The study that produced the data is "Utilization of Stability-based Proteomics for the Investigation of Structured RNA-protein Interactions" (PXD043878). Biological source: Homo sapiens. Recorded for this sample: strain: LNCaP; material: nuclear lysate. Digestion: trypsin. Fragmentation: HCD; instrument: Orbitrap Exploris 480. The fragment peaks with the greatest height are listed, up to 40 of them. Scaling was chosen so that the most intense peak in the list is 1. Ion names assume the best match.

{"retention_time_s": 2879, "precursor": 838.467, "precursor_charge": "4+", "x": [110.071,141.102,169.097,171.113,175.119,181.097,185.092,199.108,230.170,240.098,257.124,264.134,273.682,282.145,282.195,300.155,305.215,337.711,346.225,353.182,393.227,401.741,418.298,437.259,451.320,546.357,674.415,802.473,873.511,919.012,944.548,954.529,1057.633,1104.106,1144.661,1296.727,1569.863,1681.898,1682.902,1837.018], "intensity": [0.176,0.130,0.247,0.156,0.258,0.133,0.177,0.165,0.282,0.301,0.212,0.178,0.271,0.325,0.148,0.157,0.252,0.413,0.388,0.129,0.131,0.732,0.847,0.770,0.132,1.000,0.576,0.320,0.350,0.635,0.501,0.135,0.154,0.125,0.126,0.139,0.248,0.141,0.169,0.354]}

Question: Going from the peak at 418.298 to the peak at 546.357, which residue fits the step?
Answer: The two peaks differ by 128.059; this matches glutamine (Q), residue mass 128.059.

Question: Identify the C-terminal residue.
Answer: R, arginine.

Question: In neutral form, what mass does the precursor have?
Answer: 3349.839 Da, from (m/z − 1.00728) × 4.

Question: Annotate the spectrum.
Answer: b2 = 546.357, b1 = 418.298, y14 2+ = 919.012, b3 = 674.415, b6 = 944.548, y14 = 1837.018, b5 = 873.511, int(PTT-H2O) = 282.145, b4 = 802.473, y1 = 175.119, cleaved tag = 305.215, y11 = 1569.863, int(AP) = 169.097, int(QQ) = 257.124, int(SP) = 185.092, int(PT) = 199.108, int(PTT) = 300.155, int(AV) = 171.113, b7 = 1057.633, y8 = 1296.727, y15 2+ = 954.529, int(PT-H2O) = 181.097, int(AP-CO) = 141.102, b8 = 1144.661, y18 2+ = 1104.106

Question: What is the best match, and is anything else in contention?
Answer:
- [TMTpro]-LQQQAALSPTTAPAVSSVSK[TMTpro]QETIMR: 0.99

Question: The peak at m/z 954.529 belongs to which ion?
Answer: Ion: y15 2+. m/z: 954.529. Corresponds to the last 15 residues (APAVSSVSKQETIMR), charge 2+.

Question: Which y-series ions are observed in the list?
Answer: y1, y8, y11, y14, y15 and y18.